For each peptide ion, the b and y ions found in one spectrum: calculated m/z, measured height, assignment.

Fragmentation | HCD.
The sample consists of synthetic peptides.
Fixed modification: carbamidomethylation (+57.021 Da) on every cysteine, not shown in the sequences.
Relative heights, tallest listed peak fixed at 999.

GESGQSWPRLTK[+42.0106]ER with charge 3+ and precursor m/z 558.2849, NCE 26
187.071 130 b2
274.103 20 b3
471.280 120 y7^2+
564.320 80 y8^2+
607.836 250 y9^2+
671.865 90 y10^2+
700.376 270 y11^2+
743.892 999 y12^2+

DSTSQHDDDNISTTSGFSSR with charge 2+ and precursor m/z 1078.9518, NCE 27
175.119 190 y1
349.183 270 y3
553.273 190 y5
640.305 230 y6
656.263 490 b6
741.353 320 y7
771.290 549 b7
819.853 999 y15^2+
842.400 200 y8
927.398 300 y17^2+
929.432 829 y9
1001.344 450 b9
1021.438 689 y19^2+
1156.559 450 y11
1228.471 440 b11
1386.613 230 y13
1501.640 569 y14
1638.699 270 y15

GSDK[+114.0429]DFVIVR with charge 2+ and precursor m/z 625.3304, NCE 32
145.061 30 b2
175.119 250 y1
274.187 250 y2
387.271 450 y3
486.340 290 y4
495.790 120 y7^2+
502.226 60 b4
553.304 80 y8^2+
596.820 130 y9^2+
617.253 40 b5
633.408 559 y5
748.435 999 y6
764.321 30 b6
863.389 50 b7
976.473 20 b8
990.573 120 y7
1075.542 10 b9
1105.600 70 y8

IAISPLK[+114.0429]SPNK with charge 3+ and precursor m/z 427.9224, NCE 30
147.113 90 y1
185.128 539 b2
261.156 100 y2
298.213 50 b3
344.193 20 y5^2+
358.208 340 y3
385.245 140 b4
400.735 40 y6^2+
445.241 569 y4
449.261 999 y7^2+
482.297 80 b5
492.777 310 y8^2+
549.319 20 y9^2+
584.838 20 y10^2+
595.381 20 b6
687.378 420 y5
800.462 160 y6
897.515 330 y7
984.547 210 y8

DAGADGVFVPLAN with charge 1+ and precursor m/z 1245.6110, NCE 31
187.071 80 b2
204.098 120 y2
244.093 100 b3
315.130 230 b4
414.235 999 y4
430.157 130 b5
487.178 160 b6
513.303 100 y5
586.247 370 b7
733.315 380 b8
832.384 90 b9

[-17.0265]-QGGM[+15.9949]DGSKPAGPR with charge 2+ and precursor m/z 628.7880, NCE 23
175.119 30 y1
272.172 50 y2
329.193 130 y3
373.118 140 b4
385.219 360 y8^2+
400.230 30 y4
442.733 70 y9^2+
488.145 549 b5
497.283 999 y5
516.251 20 y10^2+
544.761 60 y11^2+
545.166 130 b6
625.378 170 y6
632.198 210 b7
712.410 80 y7
760.293 40 b8
769.432 470 y8
884.458 60 y9
928.383 40 b10
985.404 10 b11

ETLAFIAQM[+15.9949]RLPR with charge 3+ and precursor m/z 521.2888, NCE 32
175.119 90 y1
231.098 100 b2
272.172 40 y2
344.182 20 b3
408.729 50 y6^2+
444.248 330 y7^2+
500.790 609 y8^2+
574.324 999 y9^2+
609.842 859 y10^2+
666.384 390 y11^2+
688.392 20 y5
716.908 30 y12^2+
816.451 20 y6

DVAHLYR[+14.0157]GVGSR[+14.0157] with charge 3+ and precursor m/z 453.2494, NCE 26
215.103 150 b2
286.140 10 b3
330.201 10 y6^2+
333.188 10 y3
411.733 160 y7^2+
423.199 40 b4
435.235 20 b7^2+
468.275 400 y8^2+
489.278 20 y5
536.283 20 b5
536.804 470 y9^2+
572.323 999 y10^2+
621.857 10 y11^2+

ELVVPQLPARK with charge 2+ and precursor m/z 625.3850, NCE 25
243.134 172 b2
342.202 468 b3
405.253 250 y7^2+
441.271 140 b4
454.787 125 y8^2+
471.304 62 y4
504.322 62 y9^2+
560.864 16 y10^2+
584.388 16 y5
712.446 31 y6
809.499 999 y7
908.568 125 y8
1007.636 47 y9